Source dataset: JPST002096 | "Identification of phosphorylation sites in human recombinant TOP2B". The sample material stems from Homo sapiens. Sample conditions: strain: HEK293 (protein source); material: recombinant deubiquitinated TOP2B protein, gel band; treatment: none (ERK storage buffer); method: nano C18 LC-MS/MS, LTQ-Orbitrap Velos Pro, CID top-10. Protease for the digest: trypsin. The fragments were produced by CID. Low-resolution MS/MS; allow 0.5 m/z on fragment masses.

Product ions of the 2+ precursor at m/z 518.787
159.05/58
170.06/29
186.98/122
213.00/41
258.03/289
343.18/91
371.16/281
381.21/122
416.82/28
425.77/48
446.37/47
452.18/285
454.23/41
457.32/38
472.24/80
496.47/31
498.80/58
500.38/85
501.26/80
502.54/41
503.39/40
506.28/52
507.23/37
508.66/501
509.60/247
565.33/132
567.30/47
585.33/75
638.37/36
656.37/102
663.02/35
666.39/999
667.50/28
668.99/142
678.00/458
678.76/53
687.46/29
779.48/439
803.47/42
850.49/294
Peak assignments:
666.39 y6
779.48 y7
850.49 y8
258.03 b3
452.18 y4
371.16 b4
565.33 y5
381.21 y3
186.98 b2
656.37 b7
343.18 a4
472.24 b5
585.33 b6
159.05 a2
425.77 y8++
567.30 b6-H2O
803.47 b8
454.23 b5-H2O
638.37 b7-H2O
170.06 b2-NH3
667.50 y6 isotope
Suggested sequence: DAAITLAFSK
Confidence: very strong, 99%
Mods: none | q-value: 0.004 | Protein: DNA topoisomerase 2-beta (TOP2B, Q02880) | Species: Homo sapiens | Observed mass: 1035.559 Da | Residues the ladder does not order: D1-A2, S9-K10